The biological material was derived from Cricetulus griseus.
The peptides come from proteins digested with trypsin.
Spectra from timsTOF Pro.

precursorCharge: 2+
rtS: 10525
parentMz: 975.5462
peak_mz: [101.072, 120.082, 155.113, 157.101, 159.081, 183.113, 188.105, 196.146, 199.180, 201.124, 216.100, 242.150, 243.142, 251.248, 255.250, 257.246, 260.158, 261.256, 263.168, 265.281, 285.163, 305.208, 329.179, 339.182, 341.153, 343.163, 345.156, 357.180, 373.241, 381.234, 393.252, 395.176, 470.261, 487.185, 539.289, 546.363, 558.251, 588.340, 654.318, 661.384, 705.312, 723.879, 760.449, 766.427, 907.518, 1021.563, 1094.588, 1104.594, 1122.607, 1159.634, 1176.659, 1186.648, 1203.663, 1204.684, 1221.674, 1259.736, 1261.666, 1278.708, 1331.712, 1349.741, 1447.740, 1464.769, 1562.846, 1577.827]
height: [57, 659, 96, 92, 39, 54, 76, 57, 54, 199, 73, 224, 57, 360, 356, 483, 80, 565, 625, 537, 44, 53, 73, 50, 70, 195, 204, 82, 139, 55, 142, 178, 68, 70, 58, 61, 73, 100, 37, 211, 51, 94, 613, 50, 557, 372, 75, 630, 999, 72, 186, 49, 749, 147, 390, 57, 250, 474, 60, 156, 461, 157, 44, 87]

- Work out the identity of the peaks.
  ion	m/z
y(2) +QL	260.158
y(3) +I	373.241
b(2) +[+304.2071]-LQ	546.363
b(3) +D	661.384
b(4) +V	760.449
b(5) +F	907.518
b(6) +N	1021.563
b(7) +T	1122.607
b(8) +V	1221.674
b(9) +G	1278.708
b(10) +A	1349.741
b(11) +D	1464.769
b(12) +I	1577.827
y(2)-H2O	242.150
b(7)-H2O	1104.594
b(8)-H2O	1203.663
b(9)-NH3	1261.666
b(10)-H2O	1331.712
b(11)-NH3	1447.740
internal TV-H2O	183.113
internal TV	201.124
internal TVGA	329.179
internal QDV	343.163
internal DIIQ	470.261
imm Q	101.072
imm F	120.082

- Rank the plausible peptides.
  [+304.2071]-LQDVFNTVGADIIQL 99%

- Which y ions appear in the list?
  y2 and y3.

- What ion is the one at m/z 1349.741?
  Ion b(10) is the peak at m/z 1349.741: the first 10 residues (LQDVFNTVGA), charge 1+.

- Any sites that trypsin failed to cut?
  Zero missed sites.

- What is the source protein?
  Dynamin-1-like protein (Dnm1l, A0A8C2QMP3), residues 11 to 25.